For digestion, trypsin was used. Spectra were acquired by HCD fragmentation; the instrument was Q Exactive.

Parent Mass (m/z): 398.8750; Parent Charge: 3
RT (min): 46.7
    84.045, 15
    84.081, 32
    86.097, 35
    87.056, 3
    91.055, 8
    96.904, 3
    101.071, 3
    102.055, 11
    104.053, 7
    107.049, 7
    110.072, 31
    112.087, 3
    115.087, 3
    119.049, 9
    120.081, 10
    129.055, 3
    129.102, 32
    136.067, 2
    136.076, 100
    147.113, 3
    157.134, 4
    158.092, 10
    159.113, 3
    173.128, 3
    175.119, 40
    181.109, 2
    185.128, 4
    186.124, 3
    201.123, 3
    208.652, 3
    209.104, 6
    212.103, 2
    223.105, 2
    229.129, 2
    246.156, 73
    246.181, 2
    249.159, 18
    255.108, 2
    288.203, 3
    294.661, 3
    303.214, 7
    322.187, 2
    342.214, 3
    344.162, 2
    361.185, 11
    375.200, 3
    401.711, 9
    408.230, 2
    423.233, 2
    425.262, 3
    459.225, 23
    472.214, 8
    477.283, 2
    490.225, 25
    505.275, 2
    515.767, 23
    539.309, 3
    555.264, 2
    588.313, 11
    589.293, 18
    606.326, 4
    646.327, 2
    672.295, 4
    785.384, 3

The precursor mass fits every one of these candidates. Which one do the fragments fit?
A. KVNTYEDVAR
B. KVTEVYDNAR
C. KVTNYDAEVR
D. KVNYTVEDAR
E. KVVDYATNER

D, peptide KVNYTVEDAR. Tally of matched b and y ions: 5 for A, 2 for B, 4 for C, 8 for D and 1 for E.

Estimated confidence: 99%
Ions assigned: imm E-H2O at 84.05, imm K-NH3 at 84.08, imm N at 87.06, imm E at 102.06, imm R-NH3 at 112.09, imm Y at 136.08, y1-NH3 at 158.09, TV-CO internal at 173.13, y1 at 175.12, TV internal at 201.12, y2-NH3 at 229.13, y2 at 246.16, b5-H2O 2+ at 294.66, b3 at 342.21, y3 at 361.19, y4-H2O at 472.21, a4 at 477.28, y4 at 490.23, b4 at 505.28, b5-H2O at 588.31, y5 at 589.29, b5 at 606.33